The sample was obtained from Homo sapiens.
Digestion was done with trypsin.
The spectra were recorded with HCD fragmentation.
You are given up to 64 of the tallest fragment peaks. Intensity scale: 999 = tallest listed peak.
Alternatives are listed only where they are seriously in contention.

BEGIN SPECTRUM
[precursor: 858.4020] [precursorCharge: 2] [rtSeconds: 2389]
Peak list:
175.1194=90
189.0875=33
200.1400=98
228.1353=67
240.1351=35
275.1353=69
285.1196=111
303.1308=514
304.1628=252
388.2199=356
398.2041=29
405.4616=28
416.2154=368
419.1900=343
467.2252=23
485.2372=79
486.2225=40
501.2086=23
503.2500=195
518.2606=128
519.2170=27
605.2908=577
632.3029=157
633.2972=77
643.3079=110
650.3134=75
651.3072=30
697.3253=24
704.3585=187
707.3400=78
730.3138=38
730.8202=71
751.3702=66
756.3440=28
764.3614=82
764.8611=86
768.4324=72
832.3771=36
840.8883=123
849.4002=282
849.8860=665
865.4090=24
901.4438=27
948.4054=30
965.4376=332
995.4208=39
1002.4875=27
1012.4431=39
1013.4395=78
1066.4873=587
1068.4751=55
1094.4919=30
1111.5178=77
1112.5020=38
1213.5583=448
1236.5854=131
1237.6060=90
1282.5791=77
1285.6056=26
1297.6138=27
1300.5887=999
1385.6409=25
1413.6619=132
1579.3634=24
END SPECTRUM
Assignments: {"175.1194": "y1 +R", "304.1628": "y2 +E", "419.1900": "y3 +D", "518.2606": "y4 +V", "605.2908": "y5 +S", "704.3585": "y6 +V", "965.4376": "y8 +NM(+15.99)", "1066.4873": "y9 +T", "1213.5583": "y10 +F", "1300.5887": "y11 +S", "1413.6619": "y12 +I", "707.3400": "y12^2", "764.3614": "y13^2 +N", "189.0875": "b2 +ST", "303.1308": "b3 +N", "416.2154": "b4 +I", "503.2500": "b5 +S", "650.3134": "b6 +F", "751.3702": "b7 +T", "865.4090": "b8 +N", "1012.4431": "b9 +M(+15.99)", "1111.5178": "b10 +V", "1297.6138": "b12 +SV", "901.4438": "y8-CH4SO", "948.4054": "y8-NH3", "1002.4875": "y9-CH4SO", "1236.5854": "y11-CH4SO", "1282.5791": "y11-H2O", "285.1196": "b3-H2O", "398.2041": "b4-H2O", "485.2372": "b5-H2O", "486.2225": "b5-NH3", "632.3029": "b6-H2O", "995.4208": "b9-NH3", "1094.4919": "b10-NH3", "275.1353": "a3", "388.2199": "a4", "849.4002": "parent-H2O^2", "849.8860": "parent-NH3^2", "200.1400": "NI-CO internal", "228.1353": "NI internal", "764.8611": "y13^2 iso1"}
Top candidate: STNISFTNM(+15.99)VSVDER (confident)
Mods: oxidation on M9
Chemical formula: C70H114N20O28S
Matched intensity: 88%
Bond coverage: 13 of 14
Protein's organism: Homo sapiens
Neutral mass: 1714.789 Da